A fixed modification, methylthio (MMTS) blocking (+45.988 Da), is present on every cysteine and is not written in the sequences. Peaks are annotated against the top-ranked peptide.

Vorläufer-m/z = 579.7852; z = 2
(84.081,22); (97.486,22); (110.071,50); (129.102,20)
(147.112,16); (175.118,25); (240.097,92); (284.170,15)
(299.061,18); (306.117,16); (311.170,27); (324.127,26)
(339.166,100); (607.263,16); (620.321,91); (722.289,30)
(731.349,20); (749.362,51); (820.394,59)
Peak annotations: 147.112 [y1 +K], 284.170 [y2 +H], 620.321 [y6], 749.362 [y7 +E], 820.394 [y8 +A], 240.097 [b2 +[Gln->pyro-Glu]-QQ], 339.166 [b3 +V], 129.102 [y1-H2O], 731.349 [y7-H2O], 311.170 [a3], 84.081 [imm(K-NH3)], 110.071 [imm(H)]
Candidate: [Gln->pyro-Glu]-QQVAEGAAHHK (prob. 99%)
Modified residues: cyclisation to pyroglutamate on the N-terminus; Elemental formula: C49H75N17O16; Calculated mass: 1157.5578 Da; Precursor mass error: -1.7 ppm; Share of listed intensity explained: 79%; Protein: Myo-inositol transporter 2 (ITR2, P30606); Position in protein: 587-597; Protein's organism: Saccharomyces cerevisiae; Precursor neutral mass: 1157.556 Da; Order not fixed by the main ion series: Q1-Q2, G6-H9

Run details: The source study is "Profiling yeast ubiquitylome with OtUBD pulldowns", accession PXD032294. Biological source: Saccharomyces cerevisiae. Conditions of this sample: material: whole cell lysate, affinity pulldown eluate; medium: YPD; time: mid-exponential phase. Digestion: trypsin. Instrument | Q Exactive.